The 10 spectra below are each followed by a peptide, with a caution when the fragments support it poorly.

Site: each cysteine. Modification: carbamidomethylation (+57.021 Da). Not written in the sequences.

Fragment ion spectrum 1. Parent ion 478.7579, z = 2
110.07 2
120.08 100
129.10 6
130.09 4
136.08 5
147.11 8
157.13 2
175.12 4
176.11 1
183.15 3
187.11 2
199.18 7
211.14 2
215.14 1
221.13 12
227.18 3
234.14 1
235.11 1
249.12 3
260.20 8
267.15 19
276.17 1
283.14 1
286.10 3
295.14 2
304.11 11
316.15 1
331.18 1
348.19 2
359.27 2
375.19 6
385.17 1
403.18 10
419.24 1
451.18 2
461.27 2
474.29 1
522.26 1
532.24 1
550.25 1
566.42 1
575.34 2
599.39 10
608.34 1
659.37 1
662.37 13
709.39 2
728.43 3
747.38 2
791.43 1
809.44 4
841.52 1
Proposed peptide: FFSTDVIK (98%)
PTMs: none; Share of listed intensity explained: 70%; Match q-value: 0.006
Fragment annotation: 120.08 (immonium F); 129.10 (y1-18); 130.09 (y1-17); 147.11 (y1); 235.11 (internal-FS); 260.20 (y2); 267.15 (a2); 286.10 (internal-STD-18); 295.14 (b2); 304.11 (internal-STD); 316.15 (internal-TDV); 359.27 (y3); 403.18 (internal-STDV); 451.18 (internal-FSTD); 474.29 (y4); 575.34 (y5); 662.37 (y6); 791.43 (y7-18); 809.44 (y7)

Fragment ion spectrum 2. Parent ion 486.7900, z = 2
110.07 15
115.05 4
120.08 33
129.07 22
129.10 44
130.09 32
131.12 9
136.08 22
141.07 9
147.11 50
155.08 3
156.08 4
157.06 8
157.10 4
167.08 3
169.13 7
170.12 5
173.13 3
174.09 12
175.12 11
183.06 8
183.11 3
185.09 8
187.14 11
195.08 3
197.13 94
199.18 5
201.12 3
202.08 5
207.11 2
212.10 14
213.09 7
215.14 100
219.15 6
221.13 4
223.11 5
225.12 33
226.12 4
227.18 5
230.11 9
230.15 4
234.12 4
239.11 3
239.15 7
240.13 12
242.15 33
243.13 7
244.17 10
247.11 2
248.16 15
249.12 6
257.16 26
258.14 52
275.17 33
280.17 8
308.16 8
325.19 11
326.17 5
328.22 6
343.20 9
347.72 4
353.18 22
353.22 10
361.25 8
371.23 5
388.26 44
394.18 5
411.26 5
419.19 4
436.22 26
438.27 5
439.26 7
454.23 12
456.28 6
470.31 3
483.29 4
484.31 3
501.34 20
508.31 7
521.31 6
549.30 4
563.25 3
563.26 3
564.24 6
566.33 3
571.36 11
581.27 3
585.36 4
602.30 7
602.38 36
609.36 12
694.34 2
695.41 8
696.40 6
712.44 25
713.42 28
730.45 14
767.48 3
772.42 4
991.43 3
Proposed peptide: ELQTLLQK (95%)
PTMs: none; Share of listed intensity explained: 53%; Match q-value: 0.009
Fragment annotation: 129.10 (y1-18); 130.09 (y1-17); 147.11 (y1); 199.18 (internal-LL-28); 212.10 (internal-QT-18); 215.14 (a2); 225.12 (b2-18); 227.18 (internal-LL); 230.11 (internal-QT); 242.15 (internal-LQ); 243.13 (b2); 257.16 (y2-18); 258.14 (y2-17); 275.17 (y2); 328.22 (internal-TLL); 343.20 (a3); 353.18 (b3-18); 388.26 (y3); 454.23 (b4-18); 456.28 (internal-LQTL); 484.31 (y4-17); 501.34 (y4); 585.36 (y5-17); 602.38 (y5); 712.44 (y6-18); 713.42 (y6-17); 730.45 (y6)

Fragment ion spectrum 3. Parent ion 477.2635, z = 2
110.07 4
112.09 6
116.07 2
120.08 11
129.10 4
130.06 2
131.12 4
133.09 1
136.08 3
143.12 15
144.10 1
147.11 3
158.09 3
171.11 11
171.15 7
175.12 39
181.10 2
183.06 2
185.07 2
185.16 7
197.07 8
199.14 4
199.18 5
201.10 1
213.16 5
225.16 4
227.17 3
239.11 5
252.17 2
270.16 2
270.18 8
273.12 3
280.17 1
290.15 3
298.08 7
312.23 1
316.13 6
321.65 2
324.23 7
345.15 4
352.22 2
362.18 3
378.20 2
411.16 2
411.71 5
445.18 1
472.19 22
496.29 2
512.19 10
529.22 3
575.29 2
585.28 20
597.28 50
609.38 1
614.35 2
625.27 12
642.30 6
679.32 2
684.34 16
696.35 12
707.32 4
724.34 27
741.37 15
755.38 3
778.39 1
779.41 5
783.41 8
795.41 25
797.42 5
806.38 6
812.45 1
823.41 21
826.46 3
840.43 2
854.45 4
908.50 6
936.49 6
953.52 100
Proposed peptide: no peptide assigned

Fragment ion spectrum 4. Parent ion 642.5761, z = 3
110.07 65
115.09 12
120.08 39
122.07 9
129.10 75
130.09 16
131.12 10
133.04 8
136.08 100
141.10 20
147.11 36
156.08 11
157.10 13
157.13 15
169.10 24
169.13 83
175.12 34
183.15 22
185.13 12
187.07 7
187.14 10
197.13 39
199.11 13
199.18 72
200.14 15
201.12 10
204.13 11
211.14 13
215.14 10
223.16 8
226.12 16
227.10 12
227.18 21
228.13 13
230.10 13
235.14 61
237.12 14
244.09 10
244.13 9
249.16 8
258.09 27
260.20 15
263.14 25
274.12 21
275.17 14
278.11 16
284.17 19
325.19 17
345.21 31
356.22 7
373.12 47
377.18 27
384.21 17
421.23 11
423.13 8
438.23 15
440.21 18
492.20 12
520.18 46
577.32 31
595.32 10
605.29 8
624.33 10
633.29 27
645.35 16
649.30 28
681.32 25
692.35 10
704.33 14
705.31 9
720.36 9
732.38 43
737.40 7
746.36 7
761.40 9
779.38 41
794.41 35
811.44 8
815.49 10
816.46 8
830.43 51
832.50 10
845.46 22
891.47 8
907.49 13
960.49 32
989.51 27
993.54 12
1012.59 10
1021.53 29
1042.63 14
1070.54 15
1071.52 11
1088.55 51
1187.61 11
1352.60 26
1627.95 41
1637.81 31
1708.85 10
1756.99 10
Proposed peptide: no reliable match

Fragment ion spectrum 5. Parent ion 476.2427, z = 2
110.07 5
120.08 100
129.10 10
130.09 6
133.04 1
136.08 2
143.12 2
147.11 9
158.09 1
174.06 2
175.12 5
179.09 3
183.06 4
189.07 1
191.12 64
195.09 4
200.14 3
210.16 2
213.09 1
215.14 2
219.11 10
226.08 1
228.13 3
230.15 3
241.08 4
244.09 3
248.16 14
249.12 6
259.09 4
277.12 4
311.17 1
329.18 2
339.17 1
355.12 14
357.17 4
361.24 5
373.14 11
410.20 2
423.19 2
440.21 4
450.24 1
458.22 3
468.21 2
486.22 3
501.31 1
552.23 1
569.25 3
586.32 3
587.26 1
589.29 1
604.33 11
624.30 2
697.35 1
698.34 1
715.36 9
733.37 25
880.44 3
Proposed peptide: AFEENLTK (95%)
PTMs: none; Share of listed intensity explained: 85%; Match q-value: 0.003
Fragment annotation: 120.08 (immonium F); 129.10 (y1-18); 130.09 (y1-17); 147.11 (y1); 191.12 (a2); 200.14 (internal-NL-28); 215.14 (internal-LT); 219.11 (b2); 226.08 (internal-EN-18); 228.13 (internal-NL); 230.15 (y2-18); 241.08 (internal-EE-18); 244.09 (internal-EN); 248.16 (y2); 249.12 (internal-FE-28); 259.09 (internal-EE); 277.12 (internal-FE); 311.17 (internal-NLT-18); 329.18 (internal-NLT); 355.12 (internal-EEN-18); 361.24 (y3); 373.14 (internal-EEN); 458.22 (internal-ENLT); 486.22 (internal-EENL); 586.32 (y5-18); 604.33 (y5); 715.36 (y6-18); 733.37 (y6); 880.44 (y7)

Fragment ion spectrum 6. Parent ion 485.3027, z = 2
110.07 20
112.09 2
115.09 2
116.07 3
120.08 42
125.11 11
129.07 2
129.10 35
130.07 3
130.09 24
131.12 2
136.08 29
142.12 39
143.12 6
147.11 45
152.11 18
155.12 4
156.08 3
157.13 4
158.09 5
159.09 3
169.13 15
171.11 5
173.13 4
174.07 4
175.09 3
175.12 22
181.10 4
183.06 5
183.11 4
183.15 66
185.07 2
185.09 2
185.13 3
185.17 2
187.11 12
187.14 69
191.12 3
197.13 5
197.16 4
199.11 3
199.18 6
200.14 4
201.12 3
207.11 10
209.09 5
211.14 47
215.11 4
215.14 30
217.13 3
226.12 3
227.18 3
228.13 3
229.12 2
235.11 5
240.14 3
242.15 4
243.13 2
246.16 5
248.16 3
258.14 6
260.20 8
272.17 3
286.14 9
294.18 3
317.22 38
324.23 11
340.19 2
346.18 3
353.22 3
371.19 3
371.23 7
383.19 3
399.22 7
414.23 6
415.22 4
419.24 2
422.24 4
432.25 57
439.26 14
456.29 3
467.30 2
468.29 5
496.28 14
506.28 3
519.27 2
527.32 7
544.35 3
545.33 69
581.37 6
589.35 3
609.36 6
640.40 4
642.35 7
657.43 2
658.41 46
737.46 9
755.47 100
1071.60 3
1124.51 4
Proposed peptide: TLPLIGDLK (95%)
PTMs: none; Share of listed intensity explained: 60%; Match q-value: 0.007
Fragment annotation: 129.10 (y1-18); 130.09 (y1-17); 143.12 (internal-IG-28); 147.11 (y1); 171.11 (internal-IG); 183.15 (internal-LP-28); 187.14 (a2); 197.13 (b2-18); 199.18 (internal-LI-28); 201.12 (internal-DL-28); 211.14 (internal-LP); 215.14 (b2); 227.18 (internal-LI); 229.12 (internal-DL); 260.20 (y2); 286.14 (internal-IGD); 294.18 (b3-18); 324.23 (internal-LPL); 399.22 (internal-LIGD); 414.23 (y4-18); 415.22 (y4-17); 432.25 (y4); 496.28 (internal-PLIGD); 527.32 (y5-18); 545.33 (y5); 609.36 (internal-PLIGDL); 640.40 (y6-18); 658.41 (y6); 737.46 (y7-18); 755.47 (y7)

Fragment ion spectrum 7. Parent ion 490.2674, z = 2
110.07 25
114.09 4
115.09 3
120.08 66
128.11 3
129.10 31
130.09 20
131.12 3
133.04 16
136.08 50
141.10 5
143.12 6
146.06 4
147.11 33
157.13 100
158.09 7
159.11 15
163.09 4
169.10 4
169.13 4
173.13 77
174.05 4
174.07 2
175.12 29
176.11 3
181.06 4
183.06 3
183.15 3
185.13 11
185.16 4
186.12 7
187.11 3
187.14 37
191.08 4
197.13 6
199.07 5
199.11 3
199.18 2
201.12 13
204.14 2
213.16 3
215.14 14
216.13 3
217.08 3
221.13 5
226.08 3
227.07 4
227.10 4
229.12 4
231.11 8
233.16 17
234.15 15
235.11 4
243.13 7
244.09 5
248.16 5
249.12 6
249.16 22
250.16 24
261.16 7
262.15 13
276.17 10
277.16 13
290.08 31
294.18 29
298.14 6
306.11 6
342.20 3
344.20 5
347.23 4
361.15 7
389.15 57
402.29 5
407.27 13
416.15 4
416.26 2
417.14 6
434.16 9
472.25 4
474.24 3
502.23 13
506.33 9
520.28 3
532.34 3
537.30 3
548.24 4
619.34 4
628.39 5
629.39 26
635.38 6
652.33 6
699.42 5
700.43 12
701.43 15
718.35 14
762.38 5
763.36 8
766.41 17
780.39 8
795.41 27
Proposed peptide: AICEVIFK (90%)
PTMs: only the fixed ones; Share of listed intensity explained: 37%; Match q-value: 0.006
Fragment annotation: 120.08 (immonium F); 129.10 (y1-18); 130.09 (y1-17); 133.04 (immonium C(cam)); 147.11 (y1); 157.13 (a2); 185.13 (b2); 276.17 (y2-18); 277.16 (y2-17); 294.18 (y2); 342.20 (internal-EVI); 389.15 (internal-CEV); 407.27 (y3); 506.33 (y4); 635.38 (y5); 795.41 (y6)

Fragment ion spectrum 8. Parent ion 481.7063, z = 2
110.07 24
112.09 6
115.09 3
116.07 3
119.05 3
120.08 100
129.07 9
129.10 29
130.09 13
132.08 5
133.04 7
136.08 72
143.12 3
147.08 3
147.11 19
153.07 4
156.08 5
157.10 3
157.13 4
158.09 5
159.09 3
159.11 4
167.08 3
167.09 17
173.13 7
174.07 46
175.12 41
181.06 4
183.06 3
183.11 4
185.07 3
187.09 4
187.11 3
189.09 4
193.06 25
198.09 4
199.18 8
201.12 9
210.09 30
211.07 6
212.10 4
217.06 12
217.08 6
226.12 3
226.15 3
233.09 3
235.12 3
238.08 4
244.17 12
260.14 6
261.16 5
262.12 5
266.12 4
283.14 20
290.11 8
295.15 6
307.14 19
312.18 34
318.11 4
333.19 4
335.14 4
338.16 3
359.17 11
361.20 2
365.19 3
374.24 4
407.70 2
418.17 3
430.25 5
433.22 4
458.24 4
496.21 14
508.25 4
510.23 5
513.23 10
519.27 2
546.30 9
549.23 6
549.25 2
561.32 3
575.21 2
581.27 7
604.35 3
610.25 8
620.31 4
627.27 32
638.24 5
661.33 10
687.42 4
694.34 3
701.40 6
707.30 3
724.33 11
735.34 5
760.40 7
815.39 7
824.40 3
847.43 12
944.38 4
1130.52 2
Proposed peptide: unidentified

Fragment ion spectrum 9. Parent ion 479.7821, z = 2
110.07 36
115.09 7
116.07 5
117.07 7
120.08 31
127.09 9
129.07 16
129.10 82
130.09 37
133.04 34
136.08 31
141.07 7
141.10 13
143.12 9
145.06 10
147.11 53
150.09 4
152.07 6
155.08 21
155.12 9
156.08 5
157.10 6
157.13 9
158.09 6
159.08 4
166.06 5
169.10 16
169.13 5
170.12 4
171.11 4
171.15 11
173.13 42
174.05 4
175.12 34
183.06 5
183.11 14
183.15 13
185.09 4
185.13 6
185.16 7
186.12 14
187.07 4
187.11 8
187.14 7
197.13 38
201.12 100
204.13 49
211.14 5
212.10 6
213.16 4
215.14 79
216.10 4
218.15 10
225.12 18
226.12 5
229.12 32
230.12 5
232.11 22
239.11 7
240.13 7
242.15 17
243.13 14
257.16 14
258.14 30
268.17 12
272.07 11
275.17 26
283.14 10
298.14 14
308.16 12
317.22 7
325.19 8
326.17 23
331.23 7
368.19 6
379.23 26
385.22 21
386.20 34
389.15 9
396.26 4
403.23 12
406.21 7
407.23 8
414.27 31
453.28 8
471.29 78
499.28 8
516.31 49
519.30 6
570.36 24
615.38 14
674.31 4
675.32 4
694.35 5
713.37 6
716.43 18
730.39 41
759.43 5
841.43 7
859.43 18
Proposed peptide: ELTVIQQK (95%)
PTMs: none; Share of listed intensity explained: 31%; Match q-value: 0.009
Fragment annotation: 129.10 (y1-18); 130.09 (y1-17); 147.11 (y1); 215.14 (a2); 225.12 (b2-18); 243.13 (b2); 257.16 (y2-18); 258.14 (y2-17); 275.17 (y2); 326.17 (b3-18); 385.22 (y3-18); 386.20 (y3-17); 403.23 (y3); 516.31 (y4); 615.38 (y5); 716.43 (y6)

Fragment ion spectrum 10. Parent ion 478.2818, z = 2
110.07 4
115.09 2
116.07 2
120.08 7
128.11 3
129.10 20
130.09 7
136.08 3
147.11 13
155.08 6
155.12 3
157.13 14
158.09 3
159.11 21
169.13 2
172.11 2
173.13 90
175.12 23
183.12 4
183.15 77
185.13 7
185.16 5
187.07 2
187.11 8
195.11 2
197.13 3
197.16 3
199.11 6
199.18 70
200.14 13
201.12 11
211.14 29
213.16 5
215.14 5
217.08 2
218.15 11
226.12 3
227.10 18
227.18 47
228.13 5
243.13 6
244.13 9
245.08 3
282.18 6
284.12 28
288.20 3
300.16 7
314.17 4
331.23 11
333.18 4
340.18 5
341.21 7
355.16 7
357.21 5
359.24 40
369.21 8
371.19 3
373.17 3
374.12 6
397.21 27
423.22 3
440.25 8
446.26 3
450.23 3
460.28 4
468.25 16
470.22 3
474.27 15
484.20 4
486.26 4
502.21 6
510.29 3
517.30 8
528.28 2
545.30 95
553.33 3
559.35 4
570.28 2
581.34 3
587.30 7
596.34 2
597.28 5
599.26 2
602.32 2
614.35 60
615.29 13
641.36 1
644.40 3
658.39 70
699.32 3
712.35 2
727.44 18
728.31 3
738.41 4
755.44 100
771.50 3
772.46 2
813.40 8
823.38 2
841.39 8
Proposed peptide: SLPLADALR (98%)
PTMs: none; Share of listed intensity explained: 41%; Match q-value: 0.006
Fragment annotation: 158.09 (y1-17); 173.13 (a2); 175.12 (y1); 183.12 (b2-18); 201.12 (b2); 282.18 (internal-PLA); 288.20 (y2); 300.16 (internal-LAD); 359.24 (y3); 371.19 (internal-LADA); 397.21 (internal-PLAD); 468.25 (internal-PLADA); 474.27 (y4); 528.28 (y5-17); 545.30 (y5); 641.36 (y6-17); 658.39 (y6); 738.41 (y7-17); 755.44 (y7)

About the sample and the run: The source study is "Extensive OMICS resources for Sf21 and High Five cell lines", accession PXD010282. Organisms in this study: Spodoptera frugiperda and Trichoplusia ni. enzyme=trypsin. Processing: isotope clusters collapsed and converted to charge 1; other peaks left as measured.